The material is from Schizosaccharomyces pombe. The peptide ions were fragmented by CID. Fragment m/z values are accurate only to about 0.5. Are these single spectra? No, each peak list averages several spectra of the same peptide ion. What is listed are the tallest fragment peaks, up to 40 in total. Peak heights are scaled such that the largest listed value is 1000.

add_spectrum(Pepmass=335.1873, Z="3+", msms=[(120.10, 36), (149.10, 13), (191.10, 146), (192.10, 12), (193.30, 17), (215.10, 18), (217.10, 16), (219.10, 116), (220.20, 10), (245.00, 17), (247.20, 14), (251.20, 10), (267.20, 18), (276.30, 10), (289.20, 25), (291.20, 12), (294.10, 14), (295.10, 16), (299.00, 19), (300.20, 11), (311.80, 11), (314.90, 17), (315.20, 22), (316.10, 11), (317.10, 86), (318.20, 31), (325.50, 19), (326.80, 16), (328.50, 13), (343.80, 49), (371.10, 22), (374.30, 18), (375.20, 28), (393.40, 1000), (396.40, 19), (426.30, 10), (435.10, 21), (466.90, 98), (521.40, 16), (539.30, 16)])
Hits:
1. AFVFLHNR [near certain]
Modifications: none; Molecular formula: C48H70N14O10; Calculated mass: 1002.5399 Da; Intensity explained: 71%; Bond coverage: 4 of 7; Source protein: Transcription elongation factor spt5 (spt5, O13936); Residues: 664-671; Residues the ladder does not order: F4-H6, N7-R8
What each peak is:
| m/z | ion |
|---|---|
| 120.10 | imm F |
| 191.10 | a2 |
| 219.10 | b2 |
| 289.20 | y2 |
| 343.80 | y5++ |
| 393.40 | y6++ |
| 466.90 | y7++ |